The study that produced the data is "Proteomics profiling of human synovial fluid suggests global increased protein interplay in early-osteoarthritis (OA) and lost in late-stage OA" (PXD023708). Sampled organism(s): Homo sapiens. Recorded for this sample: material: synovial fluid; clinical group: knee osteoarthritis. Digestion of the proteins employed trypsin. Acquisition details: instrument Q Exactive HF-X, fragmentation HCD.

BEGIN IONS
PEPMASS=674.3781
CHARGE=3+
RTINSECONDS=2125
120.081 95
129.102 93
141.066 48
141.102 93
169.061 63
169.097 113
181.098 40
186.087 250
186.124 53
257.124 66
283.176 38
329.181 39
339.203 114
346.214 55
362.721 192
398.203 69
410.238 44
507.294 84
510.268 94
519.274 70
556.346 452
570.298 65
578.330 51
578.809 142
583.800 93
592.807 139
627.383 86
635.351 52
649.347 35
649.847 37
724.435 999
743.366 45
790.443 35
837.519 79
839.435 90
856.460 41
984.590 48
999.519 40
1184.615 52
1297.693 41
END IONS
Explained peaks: y7 at 724.435; y5 at 556.346; b2 at 186.087; y7++ at 362.721; b11++ at 592.807; int(PIQ) at 339.203; int(PA) at 169.097; immonium F at 120.081; b10-H2O++ at 510.268; int(PA-CO) at 141.102; y1-H2O at 129.102; b11-H2O++ at 583.800; b8 at 839.435; y6 at 627.383; int(PAPIQ) at 507.294; y8 at 837.519; b10++ at 519.274; int(PK(cam)D) at 398.203; b3 at 257.124; b2-NH3 at 169.061; int(GK) at 186.124; b11 at 1184.615; int(PAPIQA) at 578.330; y9 at 984.590; int(APIQ) at 410.238; b12 at 1297.693; y3-NH3 at 329.181; int(PK(cam)) at 283.176; b12++ M+1 at 649.847; y14++ at 790.443; b12++ at 649.347
Top candidate: ANAGKPK(cam)DPTFIPAPIQAK (tentative, 60%); alternatively ANAGK(cam)PKDPTFIPAPIQAK (speculative, 5%); alternatively ANAGKPKD(cam)PTFIPAPIQAK (speculative, 5%); alternatively something unlisted (speculative, 30%)
The doubt is over which residue is modified.